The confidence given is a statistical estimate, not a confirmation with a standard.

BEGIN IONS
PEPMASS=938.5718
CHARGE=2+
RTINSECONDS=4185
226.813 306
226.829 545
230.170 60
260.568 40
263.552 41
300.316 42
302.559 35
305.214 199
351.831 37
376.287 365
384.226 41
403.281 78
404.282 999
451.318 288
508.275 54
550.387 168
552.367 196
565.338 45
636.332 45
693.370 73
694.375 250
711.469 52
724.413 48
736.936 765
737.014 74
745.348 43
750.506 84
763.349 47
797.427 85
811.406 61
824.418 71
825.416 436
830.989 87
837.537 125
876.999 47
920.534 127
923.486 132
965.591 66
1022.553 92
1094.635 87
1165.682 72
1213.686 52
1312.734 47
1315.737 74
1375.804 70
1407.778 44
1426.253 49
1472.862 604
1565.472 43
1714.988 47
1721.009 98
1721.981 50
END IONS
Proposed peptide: (+304.21)-VPPLAEQSSIVK(+304.21) (confidence 99%)
Mass error: -1.9 ppm
Backbone bonds with an ion: 10 of 11
Protein: Type I restriction-modification system, S subunit (hsdS, Q6MH62)
Protein positions: 367-378
Taxon: Bdellovibrio bacteriovorus
Residues the ladder does not order: P3-L4
Labelled peaks: 451.318 y1 | 550.387 y2 | 750.506 y4 | 837.537 y5 | 965.591 y6 | 1094.635 y7 | 1165.682 y8 | 1375.804 y10 | 1472.862 y11 | 736.936 y11 2+ | 404.282 b1 | 711.469 b4 | 1213.686 b9 | 376.287 a1 | 508.275 internal-PPLAE | 636.332 internal-PPLAEQ | 305.214 cleaved tag

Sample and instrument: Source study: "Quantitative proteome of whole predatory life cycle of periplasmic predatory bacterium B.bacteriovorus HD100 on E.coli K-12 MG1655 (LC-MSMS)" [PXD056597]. The sample was taken from Bdellovibrio bacteriovorus HD100. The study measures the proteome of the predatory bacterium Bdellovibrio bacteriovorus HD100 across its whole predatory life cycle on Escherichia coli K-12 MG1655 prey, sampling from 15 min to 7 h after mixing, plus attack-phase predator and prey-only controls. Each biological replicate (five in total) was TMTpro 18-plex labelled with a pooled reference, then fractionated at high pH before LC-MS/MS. Recorded for this sample: strain: HD100 and K-12 MG1655; material: cell pellet; genotype: wild type; medium: Ca/HEPES buffer. Proteolysis: trypsin. Measured on Orbitrap Fusion Lumos.